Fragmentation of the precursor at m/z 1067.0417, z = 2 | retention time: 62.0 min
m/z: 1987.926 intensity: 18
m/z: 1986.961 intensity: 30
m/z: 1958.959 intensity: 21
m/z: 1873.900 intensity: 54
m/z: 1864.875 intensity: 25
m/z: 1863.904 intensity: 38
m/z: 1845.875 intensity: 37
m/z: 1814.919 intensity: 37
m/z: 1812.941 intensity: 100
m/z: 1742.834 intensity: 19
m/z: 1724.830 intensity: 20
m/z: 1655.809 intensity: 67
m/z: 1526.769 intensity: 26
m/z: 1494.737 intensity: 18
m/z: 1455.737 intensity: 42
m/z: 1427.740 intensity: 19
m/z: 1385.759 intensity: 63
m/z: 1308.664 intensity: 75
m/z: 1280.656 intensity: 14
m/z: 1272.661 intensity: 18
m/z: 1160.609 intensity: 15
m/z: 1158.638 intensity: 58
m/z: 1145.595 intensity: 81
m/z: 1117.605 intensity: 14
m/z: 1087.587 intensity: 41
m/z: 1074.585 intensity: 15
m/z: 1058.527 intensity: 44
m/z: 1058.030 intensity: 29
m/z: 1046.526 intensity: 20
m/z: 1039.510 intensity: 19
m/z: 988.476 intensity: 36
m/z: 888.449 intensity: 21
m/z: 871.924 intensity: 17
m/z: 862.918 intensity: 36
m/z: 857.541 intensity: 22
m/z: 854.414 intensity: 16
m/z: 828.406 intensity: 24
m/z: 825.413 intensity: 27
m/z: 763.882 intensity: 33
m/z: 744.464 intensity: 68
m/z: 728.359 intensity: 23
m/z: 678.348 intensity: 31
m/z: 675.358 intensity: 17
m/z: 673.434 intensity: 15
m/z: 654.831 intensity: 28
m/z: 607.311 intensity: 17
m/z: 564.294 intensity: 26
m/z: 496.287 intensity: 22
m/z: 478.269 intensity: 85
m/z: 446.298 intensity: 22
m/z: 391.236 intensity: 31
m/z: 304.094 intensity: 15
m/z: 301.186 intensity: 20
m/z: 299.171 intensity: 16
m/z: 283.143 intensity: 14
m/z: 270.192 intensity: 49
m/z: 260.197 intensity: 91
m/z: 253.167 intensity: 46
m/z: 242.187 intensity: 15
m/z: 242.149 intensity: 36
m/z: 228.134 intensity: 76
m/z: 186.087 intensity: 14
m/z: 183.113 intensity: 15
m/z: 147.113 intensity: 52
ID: IRPEATGYGTVYFAESMLK
Confidence: 0.99
Molecular formula: C97H149N23O29S | Bonds covered: 12 of 18 | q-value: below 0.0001 | Measured neutral mass: 2132.069 Da | Residues the ladder does not order: I1-R2, P3-E4, A5-Y8, G9-T10
What each peak is: y2 at 260.197, y4 at 478.269, b11 at 1145.595, b12 at 1308.664, b15 at 1655.809, y1 at 147.113, b2 at 270.192, b2-NH3 at 253.167, p-NH3(2+) at 1058.527, b13 at 1455.737, y17-H2O at 1845.875, y8 at 988.476, b16-H2O(2+) at 862.918, b14(2+) at 763.882, y3 at 391.236, y6 at 678.348, b18 at 1986.961, p-H2O(2+) at 1058.030, b12(2+) at 654.831, y7 at 825.413, b11-H2O(2+) at 564.294, b14 at 1526.769, b15(2+) at 828.406, b13(2+) at 728.359, b4 at 496.287, b8 at 888.449, a18 at 1958.959, b16-H2O at 1724.830, b10 at 1046.526, b16 at 1742.834, y5 at 607.311, b16(2+) at 871.924, y2-H2O at 242.187, a11 at 1117.605, a12 at 1280.656

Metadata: Sampled organism(s): Maribacter sp. MAR_2009_72. Recorded for this sample: strain: MAR_2009_72 (DSM 29384); material: cells; medium: HaHa_100V with 0.3 g/L casamino acids; treatment: galactose; dose: 2 g/L; time: harvest at OD600 0.25. The sample was digested using trypsin. MS/MS on Q Exactive HF, fragmentation by HCD.